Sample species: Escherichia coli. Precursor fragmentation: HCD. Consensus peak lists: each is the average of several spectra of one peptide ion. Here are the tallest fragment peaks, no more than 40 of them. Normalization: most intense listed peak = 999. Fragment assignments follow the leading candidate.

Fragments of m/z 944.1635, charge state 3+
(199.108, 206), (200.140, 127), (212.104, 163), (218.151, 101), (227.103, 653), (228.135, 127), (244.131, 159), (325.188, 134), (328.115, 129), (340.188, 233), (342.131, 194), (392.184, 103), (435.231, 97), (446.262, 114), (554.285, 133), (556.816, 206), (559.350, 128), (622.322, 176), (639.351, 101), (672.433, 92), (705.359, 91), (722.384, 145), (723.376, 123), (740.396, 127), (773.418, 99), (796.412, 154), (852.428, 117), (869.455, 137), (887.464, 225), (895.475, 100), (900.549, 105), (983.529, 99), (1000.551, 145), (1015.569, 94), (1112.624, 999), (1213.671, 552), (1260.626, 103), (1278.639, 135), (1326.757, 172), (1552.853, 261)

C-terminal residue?
Lysine, symbol K.

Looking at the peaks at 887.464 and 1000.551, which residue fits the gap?
Gap 113.087: leucine or isoleucine (L/I), residue mass 113.084.

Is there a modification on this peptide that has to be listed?
None.

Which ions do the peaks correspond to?
199.11 = int TP, 200.14 = a2+, 212.10 = int PN, 218.15 = y2+, 227.10 = int PE, 228.14 = b2+, 325.19 = int PNL, 328.12 = int PDD, 340.19 = int PEI, 342.13 = int DPE, 392.18 = int IYD, 446.26 = y4+, 554.29 = int PDDLL, 556.82 = y10++, 559.35 = y5+, 622.32 = b6-NH3+, 639.35 = b6+, 672.43 = y6+, 722.38 = b7-H2O+, 723.38 = b7-NH3+, 740.40 = b7+, 869.46 = b8-H2O+, 887.46 = b8+, 900.55 = y8+, 983.53 = b9-NH3+, 1000.55 = b9+, 1015.57 = y9+, 1112.62 = y10+, 1213.67 = y11+, 1260.63 = b11-H2O+, 1278.64 = b11+, 1326.76 = y12+, 1552.85 = y14+

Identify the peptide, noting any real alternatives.
QVSPNLTFIYDPEITPDDLLLEVAK
Assignment confidence: 99%

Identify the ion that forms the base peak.
Assignment for m/z 1112.624: y10+, i.e. the last 10 residues (PDDLLLEVAK), charge 1+.

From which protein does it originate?
Uncharacterized protein YjjI (yjjI, P37342), residues 182 to 206.

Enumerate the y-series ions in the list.
y2, y4, y5, y6, y8, y9, y10, y11, y12 and y14.

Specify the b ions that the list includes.
b2, b6, b7, b8, b9 and b11.